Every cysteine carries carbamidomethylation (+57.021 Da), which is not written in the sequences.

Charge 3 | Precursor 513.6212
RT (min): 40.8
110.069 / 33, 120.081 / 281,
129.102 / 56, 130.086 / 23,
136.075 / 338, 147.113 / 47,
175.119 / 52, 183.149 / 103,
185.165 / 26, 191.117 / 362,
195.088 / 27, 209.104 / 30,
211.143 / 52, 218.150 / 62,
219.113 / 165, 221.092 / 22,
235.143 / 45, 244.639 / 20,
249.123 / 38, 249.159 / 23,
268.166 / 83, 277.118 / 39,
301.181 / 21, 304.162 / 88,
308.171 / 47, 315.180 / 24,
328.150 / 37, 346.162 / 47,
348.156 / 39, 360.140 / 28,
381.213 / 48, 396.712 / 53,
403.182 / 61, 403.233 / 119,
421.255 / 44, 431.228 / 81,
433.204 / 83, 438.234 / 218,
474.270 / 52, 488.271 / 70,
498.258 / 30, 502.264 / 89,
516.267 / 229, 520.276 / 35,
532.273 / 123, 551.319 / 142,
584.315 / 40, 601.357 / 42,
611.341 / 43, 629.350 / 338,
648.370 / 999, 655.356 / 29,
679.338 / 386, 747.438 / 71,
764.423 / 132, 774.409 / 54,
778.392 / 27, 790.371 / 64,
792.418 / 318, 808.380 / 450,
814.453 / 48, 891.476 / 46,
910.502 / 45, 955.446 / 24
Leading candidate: AHHGIIYVPLGYAK
Probability: 99%
PTMs: none | Elemental formula: C74H111N19O17 | Error: +0.8 ppm | Explained intensity: 61% | Backbone bonds with an ion: 12 of 13 | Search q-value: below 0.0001 | Precursor neutral mass: 1537.842 Da | Residues whose order the peaks leave open: A1-H2
Peak assignments: Imm-H (110.07) | y(1)-H2O (129.10) | y(1)-NH3 (130.09) | Imm-Y (136.08) | y(1) (147.11) | internal-PL-CO (183.15) | internal-HG (195.09) | b(2) (209.10) | internal-PL (211.14) | y(2) (218.15) | internal-GY (221.09) | internal-PLG (268.17) | internal-HGI (308.17) | b(6)²⁺ (315.18) | b(3)-H2O (328.15) | b(3) (346.16) | y(3) (381.21) | b(7)²⁺ (396.71) | b(4) (403.18) | internal-HGII (421.26) | internal-PLGY (431.23) | y(4) (438.23) | a(5) (488.27) | b(5)-H2O (498.26) | internal-PLGYA (502.26) | b(5) (516.27) | y(5) (551.32) | a(6) (601.36) | b(6)-H2O (611.34) | b(6) (629.35) | y(6) (648.37) | y(7) (747.44) | a(7) (764.42) | b(7)-H2O (774.41) | b(7) (792.42) | b(8) (891.48) | y(8) (910.50)

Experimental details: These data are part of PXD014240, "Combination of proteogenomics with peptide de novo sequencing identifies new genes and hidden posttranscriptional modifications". Sampled organism(s): Sordaria macrospora. Digestion protease: trypsin.